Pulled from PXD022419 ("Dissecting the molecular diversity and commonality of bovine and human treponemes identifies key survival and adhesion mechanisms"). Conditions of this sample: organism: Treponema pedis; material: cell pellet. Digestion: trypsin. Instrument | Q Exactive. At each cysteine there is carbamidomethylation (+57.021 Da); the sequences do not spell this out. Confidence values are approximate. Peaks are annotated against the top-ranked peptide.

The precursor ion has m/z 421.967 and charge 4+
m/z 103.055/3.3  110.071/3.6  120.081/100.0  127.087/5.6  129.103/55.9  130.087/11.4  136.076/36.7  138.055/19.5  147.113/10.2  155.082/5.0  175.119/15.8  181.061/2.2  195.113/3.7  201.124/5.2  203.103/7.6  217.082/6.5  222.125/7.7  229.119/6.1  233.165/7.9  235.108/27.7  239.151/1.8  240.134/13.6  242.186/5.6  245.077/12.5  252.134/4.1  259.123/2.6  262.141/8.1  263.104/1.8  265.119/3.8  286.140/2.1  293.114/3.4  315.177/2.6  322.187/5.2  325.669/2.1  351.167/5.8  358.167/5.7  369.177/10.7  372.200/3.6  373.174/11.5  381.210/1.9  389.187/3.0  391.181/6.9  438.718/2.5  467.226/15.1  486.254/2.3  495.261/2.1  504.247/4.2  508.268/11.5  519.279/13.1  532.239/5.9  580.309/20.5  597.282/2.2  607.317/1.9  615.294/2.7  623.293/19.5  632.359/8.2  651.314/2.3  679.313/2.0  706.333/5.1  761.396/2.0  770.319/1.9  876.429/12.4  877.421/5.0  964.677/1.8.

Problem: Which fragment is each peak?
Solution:
y(1)+ +K 147.113
y(2)+ +D 262.141
y(3)+ +E 391.181
y(4)+ +K 519.279
y(5)+ +L 632.359
y(6)+ +E 761.396
y(6)++ 381.210
y(7)+ +D 876.429
y(7)++ 438.718
y(8)++ +I 495.261
y(10)++++ +YF 325.669
y(1)-H2O+ 129.103
y(1)-NH3+ 130.087
y(3)-H2O+ 373.174
y(6)-H2O++ 372.200
y(8)-H2O++ 486.254
y(11)-NH3++ 706.333
b(2)-H2O+ 239.151
b(2)-NH3+ 240.134
b(3)-NH3+ 369.177
b(4)-NH3+ 532.239
b(5)-NH3+ 679.313
internal ID-CO 201.124
internal DE-CO 217.082
internal ID 229.119
internal LK 242.186
internal DE 245.077
internal EY-CO 265.119
internal EY 293.114
Imm-F 120.081
Imm-Y 136.076

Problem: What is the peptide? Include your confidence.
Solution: QKEYFIDELKEDK 0.99